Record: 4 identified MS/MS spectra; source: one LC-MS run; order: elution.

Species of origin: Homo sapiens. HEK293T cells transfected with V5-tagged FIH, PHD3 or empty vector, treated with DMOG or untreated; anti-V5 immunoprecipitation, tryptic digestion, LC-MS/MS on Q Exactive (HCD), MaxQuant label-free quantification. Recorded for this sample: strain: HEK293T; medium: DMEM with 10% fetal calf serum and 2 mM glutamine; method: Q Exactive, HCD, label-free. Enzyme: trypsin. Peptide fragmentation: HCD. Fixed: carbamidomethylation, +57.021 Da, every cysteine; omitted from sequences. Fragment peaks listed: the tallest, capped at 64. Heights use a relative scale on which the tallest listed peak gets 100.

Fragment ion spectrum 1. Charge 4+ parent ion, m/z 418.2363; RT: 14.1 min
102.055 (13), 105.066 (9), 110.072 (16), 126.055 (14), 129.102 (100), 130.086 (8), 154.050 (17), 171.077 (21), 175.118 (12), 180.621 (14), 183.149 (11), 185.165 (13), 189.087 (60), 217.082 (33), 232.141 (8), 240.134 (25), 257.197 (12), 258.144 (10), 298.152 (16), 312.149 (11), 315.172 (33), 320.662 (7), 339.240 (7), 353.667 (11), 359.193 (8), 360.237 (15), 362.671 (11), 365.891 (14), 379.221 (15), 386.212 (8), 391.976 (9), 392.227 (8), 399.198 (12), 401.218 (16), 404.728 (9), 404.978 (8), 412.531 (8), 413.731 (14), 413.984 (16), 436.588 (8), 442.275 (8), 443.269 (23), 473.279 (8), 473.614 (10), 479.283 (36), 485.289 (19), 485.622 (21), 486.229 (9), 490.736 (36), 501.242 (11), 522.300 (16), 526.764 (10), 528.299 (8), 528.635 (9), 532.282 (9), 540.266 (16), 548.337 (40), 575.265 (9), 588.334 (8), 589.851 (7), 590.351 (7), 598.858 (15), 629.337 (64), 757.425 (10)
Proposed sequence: SEEKTPIKKPGDGRK
Confidence: near certain
Alternatives: none in contention
Chemical formula: C71H124N22O24; Theoretical neutral mass: 1668.9159 Da; Share of listed intensity explained: 60%; Cleavages seen: 10 of 14; Stretches of unproven order: P6-I7, G11-D12, G13-K15
Peak identities: 102.055 [E immonium], 129.102 [y1-H2O], 130.086 [y1-NH3], 180.621 [y3 2+], 189.087 [a2], 217.082 [b2], 240.134 [internal EK-H2O], 257.197 [internal KK], 258.144 [internal EK], 315.172 [y6 2+], 339.240 [internal PIK], 359.193 [internal EKT], 360.237 [y3], 365.891 [y10 3+], 379.221 [y7 2+], 413.731 [parent-H2O 4+], 413.984 [parent-NH3 4+], 442.275 [y12 3+], 443.269 [y8 2+], 485.289 [y13 3+], 485.622 [y13 3+ 13C], 528.299 [y14 3+], 528.635 [y14 3+ 13C], 532.282 [y5], 548.337 [y10 2+], 575.265 [b5], 589.851 [y11-H2O 2+], 590.351 [y11-NH3 2+], 598.858 [y11 2+], 629.337 [y6], 757.425 [y7]

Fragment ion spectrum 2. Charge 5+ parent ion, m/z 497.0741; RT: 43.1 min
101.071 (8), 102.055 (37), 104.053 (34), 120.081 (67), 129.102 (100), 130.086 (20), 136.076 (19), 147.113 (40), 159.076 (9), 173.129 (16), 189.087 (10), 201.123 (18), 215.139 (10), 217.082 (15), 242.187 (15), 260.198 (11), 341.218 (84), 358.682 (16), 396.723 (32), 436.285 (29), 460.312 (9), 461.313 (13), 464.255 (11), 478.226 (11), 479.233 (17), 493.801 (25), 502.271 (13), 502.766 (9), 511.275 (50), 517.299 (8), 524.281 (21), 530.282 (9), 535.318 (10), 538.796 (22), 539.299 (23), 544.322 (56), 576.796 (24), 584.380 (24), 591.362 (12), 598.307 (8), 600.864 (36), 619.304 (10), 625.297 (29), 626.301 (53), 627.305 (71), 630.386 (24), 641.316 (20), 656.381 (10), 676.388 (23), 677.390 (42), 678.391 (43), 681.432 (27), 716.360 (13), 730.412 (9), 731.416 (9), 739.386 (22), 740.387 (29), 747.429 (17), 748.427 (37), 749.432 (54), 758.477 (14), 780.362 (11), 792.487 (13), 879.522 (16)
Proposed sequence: LKAQLHDTNMELTDLKLQLEK
Confidence: near certain
Alternatives: none in contention
Chemical formula: C108H185N29O35S; Theoretical neutral mass: 2480.3309 Da; Share of listed intensity explained: 37%; Cleavages seen: 11 of 20; Stretches of unproven order: L1-K2, A3-N9, Q18-E20
Peak identities: 101.071 [Q immonium], 102.055 [E immonium], 104.053 [M immonium], 129.102 [y1-H2O], 130.086 [y1-NH3], 147.113 [y1], 242.187 [b2], 436.285 [y7 2+], 493.801 [y8 2+], 502.271 [b9-H2O 2+], 502.766 [b9-NH3 2+], 511.275 [b9 2+], 517.299 [y4], 535.318 [y9-H2O 2+], 544.322 [y9 2+], 576.796 [b10 2+], 600.864 [y10 2+], 630.386 [y5], 641.316 [b11 2+], 656.381 [y11-H2O 2+], 758.477 [y6]

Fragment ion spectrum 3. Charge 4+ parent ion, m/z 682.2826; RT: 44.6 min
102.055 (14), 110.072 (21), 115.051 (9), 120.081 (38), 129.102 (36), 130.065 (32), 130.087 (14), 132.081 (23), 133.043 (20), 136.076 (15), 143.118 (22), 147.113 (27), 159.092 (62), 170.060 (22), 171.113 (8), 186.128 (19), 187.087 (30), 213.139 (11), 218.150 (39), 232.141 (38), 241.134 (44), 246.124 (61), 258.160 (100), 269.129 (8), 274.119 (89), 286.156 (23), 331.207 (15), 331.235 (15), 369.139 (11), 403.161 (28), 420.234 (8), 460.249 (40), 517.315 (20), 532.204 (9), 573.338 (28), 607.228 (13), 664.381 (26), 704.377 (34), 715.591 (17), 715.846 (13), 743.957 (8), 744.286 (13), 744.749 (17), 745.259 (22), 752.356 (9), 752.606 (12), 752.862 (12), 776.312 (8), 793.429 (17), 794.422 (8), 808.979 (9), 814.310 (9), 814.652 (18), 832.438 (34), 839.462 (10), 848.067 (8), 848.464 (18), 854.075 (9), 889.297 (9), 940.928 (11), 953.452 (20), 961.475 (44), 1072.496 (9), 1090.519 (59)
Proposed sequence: WVPDHMASHCYNCDCEFWLAK
Confidence: very likely
Alternatives: none in contention
Chemical formula: C120H164N32O34S4; Theoretical neutral mass: 2725.0971 Da; Share of listed intensity explained: 34%; Cleavages seen: 8 of 20; Stretches of unproven order: W1-V2, P3-D14
Peak identities: 102.055 [E immonium], 110.072 [H immonium], 120.081 [F immonium], 129.102 [y1-H2O], 130.087 [y1-NH3], 133.043 [C(cam) immonium], 136.076 [Y immonium], 147.113 [y1], 159.092 [W immonium], 218.150 [y2], 258.160 [a2], 286.156 [b2], 331.235 [y3], 517.315 [y4], 664.381 [y5], 793.429 [y6], 953.452 [y7]

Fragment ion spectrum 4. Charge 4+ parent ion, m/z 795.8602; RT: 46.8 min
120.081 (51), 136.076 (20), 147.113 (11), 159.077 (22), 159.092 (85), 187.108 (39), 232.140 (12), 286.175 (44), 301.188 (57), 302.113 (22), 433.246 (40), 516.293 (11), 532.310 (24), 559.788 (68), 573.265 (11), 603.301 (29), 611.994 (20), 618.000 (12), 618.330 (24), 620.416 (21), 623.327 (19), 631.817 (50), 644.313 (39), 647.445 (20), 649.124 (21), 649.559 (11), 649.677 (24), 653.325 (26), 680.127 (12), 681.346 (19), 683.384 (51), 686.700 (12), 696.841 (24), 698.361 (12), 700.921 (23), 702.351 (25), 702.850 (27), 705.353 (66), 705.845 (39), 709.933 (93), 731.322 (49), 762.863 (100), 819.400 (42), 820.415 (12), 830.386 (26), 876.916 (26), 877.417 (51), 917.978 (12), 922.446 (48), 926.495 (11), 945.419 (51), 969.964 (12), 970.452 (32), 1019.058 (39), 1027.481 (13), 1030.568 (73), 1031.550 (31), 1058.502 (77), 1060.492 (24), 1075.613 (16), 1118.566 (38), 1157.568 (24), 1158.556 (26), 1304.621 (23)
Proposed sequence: GTPTSFSSSSSTDWDLDFGSPVGNQGQHPGK
Confidence: very likely
Alternatives: none in contention
Chemical formula: C136H198N38O51; Theoretical neutral mass: 3179.4068 Da; Share of listed intensity explained: 41%; Cleavages seen: 14 of 30; Stretches of unproven order: G1-T2, P3-T12, P21-V22, G23-Q25, G26-H28, P29-G30
Peak identities: 120.081 [F immonium], 147.113 [y1], 159.077 [b2], 159.092 [W immonium], 187.108 [y2-NH3], 301.188 [y3], 559.788 [y11 2+], 573.265 [b6-H2O], 603.301 [y12 2+], 623.327 [y6], 631.817 [y13 2+], 696.841 [y14-NH3 2+], 705.353 [y14 2+], 762.863 [y15 2+], 819.400 [y16 2+], 876.916 [y17 2+], 877.417 [y17 2+ 13C], 922.446 [y9], 969.964 [y18 2+], 1027.481 [y19 2+], 1118.566 [y11]